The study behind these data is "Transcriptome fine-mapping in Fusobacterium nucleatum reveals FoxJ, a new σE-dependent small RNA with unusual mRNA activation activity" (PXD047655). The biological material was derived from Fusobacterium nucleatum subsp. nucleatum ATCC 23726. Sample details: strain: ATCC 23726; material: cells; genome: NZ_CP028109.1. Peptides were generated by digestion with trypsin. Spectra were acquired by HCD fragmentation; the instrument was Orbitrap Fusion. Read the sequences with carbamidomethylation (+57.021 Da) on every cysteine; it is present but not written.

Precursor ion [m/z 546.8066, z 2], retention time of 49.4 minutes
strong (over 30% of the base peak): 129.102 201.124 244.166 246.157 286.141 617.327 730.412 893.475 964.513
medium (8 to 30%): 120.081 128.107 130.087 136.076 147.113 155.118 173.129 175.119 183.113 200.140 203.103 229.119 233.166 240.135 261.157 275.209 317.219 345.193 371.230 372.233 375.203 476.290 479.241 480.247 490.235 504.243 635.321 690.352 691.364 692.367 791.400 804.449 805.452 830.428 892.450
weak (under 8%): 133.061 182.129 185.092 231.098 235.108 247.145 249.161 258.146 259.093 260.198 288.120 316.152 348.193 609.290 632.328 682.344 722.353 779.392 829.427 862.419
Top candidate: KAYLIEEAR (confident, 99%)
Mods: none | Elemental formula: C49H81N13O15 | Error: +1.0 ppm | Explained intensity: 36% | Backbone bonds with an ion: 8 of 8 | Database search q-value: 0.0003 | Organism: Fusobacterium nucleatum | Neutral mass: 1091.599 Da
Fragment assignments: 136.076 Imm-Y; 175.119 y1; 182.129 b2-H2O; 183.113 b2-NH3; 200.140 b2; 246.157 y2; 345.193 b3-H2O; 348.193 int(AYL); 375.203 y3; 476.290 b4; 504.243 y4; 617.327 y5; 730.412 y6; 830.428 b7-NH3; 893.475 y7; 964.513 y8